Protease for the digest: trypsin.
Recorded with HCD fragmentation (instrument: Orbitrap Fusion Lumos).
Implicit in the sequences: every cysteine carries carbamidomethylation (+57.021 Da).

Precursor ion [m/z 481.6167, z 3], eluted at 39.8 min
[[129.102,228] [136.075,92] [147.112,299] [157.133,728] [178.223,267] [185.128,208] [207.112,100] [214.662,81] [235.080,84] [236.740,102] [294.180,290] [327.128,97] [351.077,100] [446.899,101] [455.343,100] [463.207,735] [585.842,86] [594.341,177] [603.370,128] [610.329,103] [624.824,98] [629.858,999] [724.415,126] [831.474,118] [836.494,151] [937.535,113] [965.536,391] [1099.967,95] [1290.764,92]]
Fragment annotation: {"147.112": "y1", "294.180": "y2", "594.341": "y10(2+)", "629.858": "y11(2+)", "185.128": "b2", "129.102": "y1-H2O", "157.133": "a2"}
Ranking:
1. ALAADRPVLIEFK, highly likely
Formula: C67H111N17O18
Theoretical neutral mass: 1441.8293 Da
Intensity explained: 47%
Backbone bonds with an ion: 4 of 12
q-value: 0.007
Neutral mass: 1441.828 Da
Order not shown by the fragments: A1-L2, A4-E11